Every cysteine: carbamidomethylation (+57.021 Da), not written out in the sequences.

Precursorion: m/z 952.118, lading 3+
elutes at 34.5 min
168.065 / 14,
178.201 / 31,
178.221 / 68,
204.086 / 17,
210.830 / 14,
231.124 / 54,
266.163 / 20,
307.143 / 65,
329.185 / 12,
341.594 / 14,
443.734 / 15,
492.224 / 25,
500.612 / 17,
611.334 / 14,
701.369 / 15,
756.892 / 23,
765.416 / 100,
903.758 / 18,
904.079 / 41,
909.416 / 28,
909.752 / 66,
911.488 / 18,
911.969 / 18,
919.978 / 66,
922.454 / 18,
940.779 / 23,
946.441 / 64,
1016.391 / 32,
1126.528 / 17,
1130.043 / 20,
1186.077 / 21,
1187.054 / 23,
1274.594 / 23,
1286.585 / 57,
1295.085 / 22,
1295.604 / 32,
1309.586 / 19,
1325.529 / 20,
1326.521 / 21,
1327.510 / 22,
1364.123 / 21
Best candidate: KHW(+31.99)NECEPPDSRRPSEIVIGQCK, probability 0.40
Measured neutral mass: 2853.332 Da
Labelled peaks:
307.14	y2
492.22	y4
765.42	y13++
919.98	y16++
1186.08	y20++
1295.09	y21++
909.42	y22+++
266.16	b2
1016.39	b7
1325.53	b10
1274.59	b21++
756.89	y13-NH3++
1286.59	y21-NH3++
946.44	precursor-NH3+++
909.75	y22+++ isotope

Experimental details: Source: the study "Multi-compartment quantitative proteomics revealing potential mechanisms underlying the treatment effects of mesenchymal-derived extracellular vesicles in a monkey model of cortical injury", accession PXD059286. This sample is of Macaca mulatta origin. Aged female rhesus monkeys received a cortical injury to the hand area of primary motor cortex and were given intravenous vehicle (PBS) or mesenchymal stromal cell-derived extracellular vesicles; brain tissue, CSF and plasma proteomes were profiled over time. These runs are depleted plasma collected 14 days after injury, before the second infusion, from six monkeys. Sample details: material: depleted plasma; health: cortical injury of primary motor cortex; time: 14 days after injury (before second infusion). Enzyme used for proteolysis: trypsin. For these measurements the instrument was Orbitrap Fusion Lumos and fragmentation was done by HCD.